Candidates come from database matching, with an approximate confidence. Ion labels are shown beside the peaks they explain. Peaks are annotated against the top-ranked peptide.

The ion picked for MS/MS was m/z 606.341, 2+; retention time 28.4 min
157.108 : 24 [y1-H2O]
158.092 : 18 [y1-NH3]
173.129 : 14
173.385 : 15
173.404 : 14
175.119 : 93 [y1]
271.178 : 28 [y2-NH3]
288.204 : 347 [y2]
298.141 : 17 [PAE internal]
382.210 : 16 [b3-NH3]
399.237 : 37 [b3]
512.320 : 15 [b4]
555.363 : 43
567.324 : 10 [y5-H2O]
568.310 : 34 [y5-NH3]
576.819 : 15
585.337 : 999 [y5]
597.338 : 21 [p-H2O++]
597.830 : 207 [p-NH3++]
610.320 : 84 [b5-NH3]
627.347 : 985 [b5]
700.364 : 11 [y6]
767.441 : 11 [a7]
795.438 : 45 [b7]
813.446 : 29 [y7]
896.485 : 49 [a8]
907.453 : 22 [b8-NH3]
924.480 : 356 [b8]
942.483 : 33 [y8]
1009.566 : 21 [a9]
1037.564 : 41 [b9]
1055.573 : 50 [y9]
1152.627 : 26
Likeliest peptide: RLELDPAEIR (confident, 99%)
Molecular formula: C52H90N16O17 | Theoretical neutral mass: 1210.6670 Da | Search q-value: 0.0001 | Protein: Carbon monoxide dehydrogenase large chain (cutL1, A0A0D8FW69) | Location: 393-402 | Protein's organism: Ferrimicrobium acidiphilum

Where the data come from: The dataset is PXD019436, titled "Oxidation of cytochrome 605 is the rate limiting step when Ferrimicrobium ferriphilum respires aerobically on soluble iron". The sample was obtained from Ferrimicrobium acidiphilum DSM 19497. Experimental condition: run type: fraction series; strain: DSM 19497; material: cells; fraction: basic reverse phase fraction 06. Proteins were proteolysed with trypsin. Acquisition details: instrument Orbitrap Fusion, fragmentation HCD.